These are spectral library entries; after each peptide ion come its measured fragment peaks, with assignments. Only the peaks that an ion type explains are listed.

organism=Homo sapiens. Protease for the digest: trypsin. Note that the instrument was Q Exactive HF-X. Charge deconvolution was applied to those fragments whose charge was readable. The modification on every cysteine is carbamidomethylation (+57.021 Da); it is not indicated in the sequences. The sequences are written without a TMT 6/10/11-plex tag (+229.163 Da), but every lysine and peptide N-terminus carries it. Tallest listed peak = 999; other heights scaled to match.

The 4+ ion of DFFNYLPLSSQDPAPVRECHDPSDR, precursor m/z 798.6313
BEGIN PEAKS
110.0712	40 immonium H
120.0807	131 immonium F
136.0757	611 immonium Y
175.1189	358 y1
183.1492	170 LP-CO internal
211.1440	82 LP internal
230.1701	249 cleaved tag
298.1761	66 PLS internal
345.1968	87 b1
457.2026	32 y4-NH3
474.2305	999 y4
492.2657	137 b2
628.2939	59 PLSSQD internal
639.3338	166 b3
725.3827	75 a4
753.3767	892 b4
888.4456	195 a5
916.4402	561 b5
1001.5312	31 a6
1029.5239	178 b6
1350.5842	37 y11-NH3
1367.6138	48 y11
1518.6805	66 y13-NH3
1535.7015	963 y13
1865.8187	32 y16
1952.8500	128 y17
2065.9355	37 y18
2144.9717	29 y19-H2O
2162.9875	292 y19
END PEAKS
Chance of being right: 99%